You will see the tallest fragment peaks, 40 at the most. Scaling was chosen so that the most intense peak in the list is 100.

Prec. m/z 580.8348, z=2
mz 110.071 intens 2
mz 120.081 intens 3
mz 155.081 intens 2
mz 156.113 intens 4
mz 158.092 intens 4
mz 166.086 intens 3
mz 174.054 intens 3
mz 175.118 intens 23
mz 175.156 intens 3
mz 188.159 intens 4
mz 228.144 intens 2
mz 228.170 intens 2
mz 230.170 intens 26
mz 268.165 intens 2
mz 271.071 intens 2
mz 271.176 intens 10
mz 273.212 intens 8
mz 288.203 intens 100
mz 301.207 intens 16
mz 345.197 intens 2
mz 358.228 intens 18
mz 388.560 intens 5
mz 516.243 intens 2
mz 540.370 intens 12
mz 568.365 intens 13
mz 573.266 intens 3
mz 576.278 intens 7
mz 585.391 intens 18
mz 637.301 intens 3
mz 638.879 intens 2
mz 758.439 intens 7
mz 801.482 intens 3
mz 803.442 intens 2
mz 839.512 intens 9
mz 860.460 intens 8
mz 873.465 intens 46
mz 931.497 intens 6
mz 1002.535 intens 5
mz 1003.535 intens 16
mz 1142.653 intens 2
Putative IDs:
1. (tmt)-AGPIW(kyn)DLR | 0.90
Molecular formula: C50[13C]4H86N13[15N]O14; Monoisotopic mass: 1159.6552 Da; Mass error: -0.2 ppm; Intensity explained: 75%; Backbone bonds with an ion: 6 of 7; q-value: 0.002; Neutral mass: 1159.655 Da; Stretches of unproven order: P3-I4
Peak assignments: internal-GP = 155.08 | y1-NH3 = 158.09 | y1 = 175.12 | intact tag = 230.17 | internal-GPI = 268.17 | y2-NH3 = 271.18 | a1 = 273.21 | y2 = 288.20 | b1 = 301.21 | b2 = 358.23 | internal-PIW(kyn)D = 516.24 | a4 = 540.37 | b4 = 568.37 | y4-NH3 = 576.28 | b5 = 758.44 | y6 = 803.44 | y7 = 860.46 | b6 = 873.47

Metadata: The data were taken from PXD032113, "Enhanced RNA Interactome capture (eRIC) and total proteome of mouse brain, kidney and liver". Derived from Mus musculus. Experimental condition: strain: C57BL/6J; genotype: wild type. Digested with trypsin. The spectra were recorded on Orbitrap Fusion Lumos.